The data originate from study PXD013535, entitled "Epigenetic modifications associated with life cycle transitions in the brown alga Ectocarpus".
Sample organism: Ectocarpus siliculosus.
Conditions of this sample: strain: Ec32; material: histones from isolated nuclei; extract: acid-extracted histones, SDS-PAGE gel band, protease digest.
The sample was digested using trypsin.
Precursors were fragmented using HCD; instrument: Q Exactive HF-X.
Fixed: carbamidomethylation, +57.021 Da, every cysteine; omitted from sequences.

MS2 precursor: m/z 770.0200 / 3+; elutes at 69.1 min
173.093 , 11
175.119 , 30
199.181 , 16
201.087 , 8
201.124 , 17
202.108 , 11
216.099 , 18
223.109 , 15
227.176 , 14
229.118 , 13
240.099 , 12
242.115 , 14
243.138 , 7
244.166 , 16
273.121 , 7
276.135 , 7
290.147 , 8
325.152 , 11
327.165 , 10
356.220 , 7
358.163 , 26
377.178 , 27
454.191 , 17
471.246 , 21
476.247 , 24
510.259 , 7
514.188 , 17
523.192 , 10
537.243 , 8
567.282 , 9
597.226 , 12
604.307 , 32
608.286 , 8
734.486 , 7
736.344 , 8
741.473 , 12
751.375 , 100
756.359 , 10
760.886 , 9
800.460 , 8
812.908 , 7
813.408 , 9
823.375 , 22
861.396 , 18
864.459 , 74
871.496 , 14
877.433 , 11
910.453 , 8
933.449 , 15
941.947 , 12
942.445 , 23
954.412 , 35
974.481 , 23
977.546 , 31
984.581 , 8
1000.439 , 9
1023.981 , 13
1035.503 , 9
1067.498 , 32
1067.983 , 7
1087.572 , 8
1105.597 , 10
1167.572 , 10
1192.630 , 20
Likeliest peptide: EQNNENDNSASQLLFQVSDR
Probability: 99%
Also possible: none in contention
Modifications: none
Theoretical neutral mass: 2307.0363 Da
Error: +0.8 ppm
Matched intensity: 37%
Protein: Insulysin (Esi_0007_0230, D8LRX2)
Protein positions: 585-604
Protein's organism: Ectocarpus siliculosus
Annotated peaks: y6 = 751.375; y7 = 864.459; y5 = 604.307; y8 = 977.546; y1 = 175.119; y3 = 377.178; y4 = 476.247; y10 = 1192.630; b2-H2O = 240.099; b5-H2O = 597.226; y9 = 1105.597; y2 = 290.147; y2-NH3 = 273.121